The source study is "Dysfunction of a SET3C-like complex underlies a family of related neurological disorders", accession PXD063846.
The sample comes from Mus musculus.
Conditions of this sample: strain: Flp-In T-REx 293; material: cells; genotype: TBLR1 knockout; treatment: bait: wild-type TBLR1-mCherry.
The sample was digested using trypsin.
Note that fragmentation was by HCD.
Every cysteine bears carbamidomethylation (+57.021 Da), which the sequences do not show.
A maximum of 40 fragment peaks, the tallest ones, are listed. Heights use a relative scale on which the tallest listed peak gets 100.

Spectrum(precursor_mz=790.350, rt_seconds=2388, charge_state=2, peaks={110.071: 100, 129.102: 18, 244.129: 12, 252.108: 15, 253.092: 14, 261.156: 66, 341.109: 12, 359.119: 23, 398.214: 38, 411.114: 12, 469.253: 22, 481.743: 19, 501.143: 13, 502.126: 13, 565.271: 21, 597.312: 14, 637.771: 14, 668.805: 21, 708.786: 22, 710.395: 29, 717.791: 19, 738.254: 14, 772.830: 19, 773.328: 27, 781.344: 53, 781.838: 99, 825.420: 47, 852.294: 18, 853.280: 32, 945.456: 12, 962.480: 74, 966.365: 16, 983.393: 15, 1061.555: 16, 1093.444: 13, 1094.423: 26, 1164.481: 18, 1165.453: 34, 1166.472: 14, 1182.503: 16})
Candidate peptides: {"QDN(deam)CVHDLQAHNK": "confident, 98%"}
Mods: deamidation on N3; Calculated monoisotopic mass: 1578.6845 Da; Matched intensity: 87%
Labelled peaks:
mz,ion
110.07,Imm-H
129.10,y1-H2O
244.13,y2-NH3
252.11,HN internal
253.09,HD internal
261.16,y2
341.11,b3-H2O
359.12,b3
398.21,y3
469.25,y4
481.74,y8++
501.14,b4-H2O
502.13,b4-NH3
597.31,y5
668.81,y11++
708.79,b12-NH3++
710.40,y6
738.25,b6-NH3
781.34,p-H2O++
781.84,p-NH3++
825.42,y7
852.29,b7-H2O
853.28,b7-NH3
945.46,y8-NH3
962.48,y8
966.37,b8-NH3
983.39,b8
1061.56,y9
1093.44,b9-H2O
1094.42,b9-NH3
1164.48,b10-H2O
1165.45,b10-NH3